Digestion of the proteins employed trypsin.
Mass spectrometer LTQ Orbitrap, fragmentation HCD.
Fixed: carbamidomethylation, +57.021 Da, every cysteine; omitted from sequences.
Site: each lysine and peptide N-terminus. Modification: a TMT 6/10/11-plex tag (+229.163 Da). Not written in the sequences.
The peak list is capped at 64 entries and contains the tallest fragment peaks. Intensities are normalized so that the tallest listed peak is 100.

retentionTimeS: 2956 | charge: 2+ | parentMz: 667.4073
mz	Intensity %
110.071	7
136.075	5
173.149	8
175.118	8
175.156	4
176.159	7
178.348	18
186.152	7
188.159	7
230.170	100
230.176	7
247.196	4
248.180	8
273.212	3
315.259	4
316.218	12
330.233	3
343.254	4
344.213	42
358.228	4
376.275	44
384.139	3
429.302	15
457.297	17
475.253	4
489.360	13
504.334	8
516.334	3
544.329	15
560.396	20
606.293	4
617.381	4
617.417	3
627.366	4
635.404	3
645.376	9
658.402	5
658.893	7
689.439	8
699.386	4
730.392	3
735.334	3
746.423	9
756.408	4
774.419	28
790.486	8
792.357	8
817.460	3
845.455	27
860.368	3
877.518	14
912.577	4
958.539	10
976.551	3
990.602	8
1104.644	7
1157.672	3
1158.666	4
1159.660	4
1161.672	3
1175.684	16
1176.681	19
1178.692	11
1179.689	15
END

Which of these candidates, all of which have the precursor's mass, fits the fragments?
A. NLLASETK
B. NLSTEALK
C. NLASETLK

It is B, NLSTEALK. Counting the matched b and y ions gives 6 for A, 14 for B and 8 for C.

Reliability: confident, 99%
Annotation:
230.170,tag ion
316.218,a1
344.213,b1
376.275,y1
429.302,a2
457.297,b2
489.360,y2
516.334,a3
544.329,b3
560.396,y3
617.381,a4
627.366,b4-H2O
645.376,b4
658.402,prec-H2O(2+)
658.893,prec-NH3(2+)
689.439,y4
746.423,a5
756.408,b5-H2O
774.419,b5
790.486,y5
817.460,a6
845.455,b6
877.518,y6
958.539,b7
990.602,y7